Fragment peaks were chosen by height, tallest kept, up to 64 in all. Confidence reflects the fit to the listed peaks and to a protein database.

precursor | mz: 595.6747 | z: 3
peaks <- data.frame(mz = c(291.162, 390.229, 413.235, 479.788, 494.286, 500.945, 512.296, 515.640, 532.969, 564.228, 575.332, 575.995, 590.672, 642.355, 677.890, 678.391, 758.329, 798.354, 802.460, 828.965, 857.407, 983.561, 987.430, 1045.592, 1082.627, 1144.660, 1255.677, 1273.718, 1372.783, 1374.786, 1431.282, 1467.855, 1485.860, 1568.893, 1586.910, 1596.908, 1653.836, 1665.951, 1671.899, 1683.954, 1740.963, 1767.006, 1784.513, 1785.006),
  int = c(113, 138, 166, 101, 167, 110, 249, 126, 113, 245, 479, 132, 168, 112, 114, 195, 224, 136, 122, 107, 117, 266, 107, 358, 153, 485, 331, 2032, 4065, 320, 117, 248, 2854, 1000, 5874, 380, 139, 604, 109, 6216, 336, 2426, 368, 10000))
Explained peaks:
ion	m/z
y3 +GSK	291.162
y4 +V	390.229
y6 +GK	575.332
y8 +NL	802.460
y9 2+ +R	479.788
y10 +S	1045.592
y11 +V	1144.660
y12 +E	1273.718
y13 +V	1372.783
y14 +L	1485.860
y15 +T	1586.910
y16 +P	1683.954
b4	413.235
b5 +V	512.296
b9	983.561
y12-H2O	1255.677
y13-H2O 2+	677.890
y13-NH3 2+	678.391
y14-H2O	1467.855
y15-H2O	1568.893
y16-H2O	1665.951
b5-H2O	494.286
prec	1785.006
Call: TPTLVEVSRNLGKVGSK
Probability correct: 0.99
Lower-ranked matches: none
Modified residues: none | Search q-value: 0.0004 | Order not fixed by the main ion series: N10-L11, G12-K13, G15-K17

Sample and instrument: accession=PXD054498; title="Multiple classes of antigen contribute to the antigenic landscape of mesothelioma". Species sampled: Homo sapiens. The sample: material: pleural effusion cells; clinical group: epithelioid malignant pleural mesothelioma; extract: HLA class I peptides (W6/32 immunoprecipitation). No protease was added before measurement. The mass spectrometer used for acquisition was Bruker Daltonics timsTOF series.